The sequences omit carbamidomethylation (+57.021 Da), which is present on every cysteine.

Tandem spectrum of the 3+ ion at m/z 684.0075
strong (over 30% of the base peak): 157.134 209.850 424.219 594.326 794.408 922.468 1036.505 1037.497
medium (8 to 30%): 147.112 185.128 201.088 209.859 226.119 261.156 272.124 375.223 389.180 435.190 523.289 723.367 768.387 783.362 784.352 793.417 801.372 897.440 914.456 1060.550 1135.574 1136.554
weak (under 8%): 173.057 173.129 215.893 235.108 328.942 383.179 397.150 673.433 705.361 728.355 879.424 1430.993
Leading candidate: ALTDNAQSLVN[Deamidated]GAAQ[Deamidated]AVYNK (0.95)
Molecular formula: C87H140N24O33
Calculated monoisotopic mass: 2049.0015 Da
Backbone bonds with an ion: 13 of 19
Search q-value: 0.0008
Identified fragments:
mz,ion
147.112,y1
157.134,a2
173.057,int. N[Deamidated]G
185.128,b2
201.088,int. AQ[Deamidated]
261.156,y2
272.124,int. VN[Deamidated]G
424.219,y3
523.289,y4
594.326,y5
723.367,y6
768.387,y15²⁺
783.362,b8-H2O
784.352,b8-NH3
794.408,y7
801.372,b8
897.440,b9-NH3
914.456,b9
922.468,y9
1037.497,y10
1136.554,y11

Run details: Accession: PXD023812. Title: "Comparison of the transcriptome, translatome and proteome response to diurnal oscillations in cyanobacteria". Species of origin: Synechocystis sp. PCC 6803 substr. GT-I. Conditions of this sample: strain: PCC 6803 substrain GT-I; material: cells; medium: BG-11; setting: turbidostat photobioreactor, artificial day-night light regime, 7% CO2. The enzyme used for digestion was trypsin. Acquired on Q Exactive HF with HCD.